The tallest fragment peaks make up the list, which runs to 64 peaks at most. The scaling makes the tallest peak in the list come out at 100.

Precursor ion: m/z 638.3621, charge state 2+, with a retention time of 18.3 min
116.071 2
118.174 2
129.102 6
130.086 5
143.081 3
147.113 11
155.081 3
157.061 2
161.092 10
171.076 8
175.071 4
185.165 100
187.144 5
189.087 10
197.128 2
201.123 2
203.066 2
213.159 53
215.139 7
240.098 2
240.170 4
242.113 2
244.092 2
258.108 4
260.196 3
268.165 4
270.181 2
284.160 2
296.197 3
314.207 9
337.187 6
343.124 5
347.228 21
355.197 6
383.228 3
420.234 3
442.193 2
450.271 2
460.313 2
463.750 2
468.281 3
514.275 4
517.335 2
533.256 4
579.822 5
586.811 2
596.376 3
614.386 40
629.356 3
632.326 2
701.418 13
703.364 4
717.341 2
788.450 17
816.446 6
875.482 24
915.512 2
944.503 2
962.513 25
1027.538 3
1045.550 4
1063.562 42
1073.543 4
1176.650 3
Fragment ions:
147.113	y1 +K
260.196	y2 +L
347.228	y3 +S
460.313	y4 +I
517.335	y5 +G
614.386	y6 +P
701.418	y7 +S
788.450	y8 +S
875.482	y9 +S
962.513	y10 +S
1063.562	y11 +T
1176.650	y12 +L
213.159	b2 +VL
314.207	b3 +T
129.102	y1-18
130.086	y1-17
596.376	y6-18
944.503	y10-18
1045.550	y11-18
579.822	y12-18(2+)
296.197	b3-18
383.228	b4-18
185.165	a2
629.356	prec-18(2+)
155.081	PG internal
157.061	SS-18 internal
161.092	TS-28 internal
171.076	TS-18 internal
175.071	SS internal
187.144	LT-28 internal
189.087	TS internal
197.128	LT-18 internal
201.123	IS internal
215.139	LT internal
242.113	SPG internal
268.165	PGI internal
355.197	SPGI internal
468.281	PGISL internal
Best hit: VLTSSSSPGISLK
P(correct): 0.99
Also possible: n/a
Modified residues: none
Elemental formula: C55H98N14O20
Mass error: +1.1 ppm
Share of listed intensity explained: 85%
Backbone bonds with an ion: 12 of 12
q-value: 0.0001
From protein: Pyruvate flavodoxin/ferredoxin oxidoreductase domain protein (Cthe_0866, A3DDS1)
Taxon: Acetivibrio thermocellus
Observed mass: 1274.710 Da

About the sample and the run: Experimental condition: organism: SEM1b microbial consortium (Ruminiclostridium thermocellum, Coprothermobacter proteolyticus, Methanothermobacter thermautotrophicus and others); material: cells from culture; medium: spruce cellulose medium; time: 13 h. Proteins were proteolysed with trypsin. Peptides were fragmented with HCD and the spectra were recorded on Q Exactive.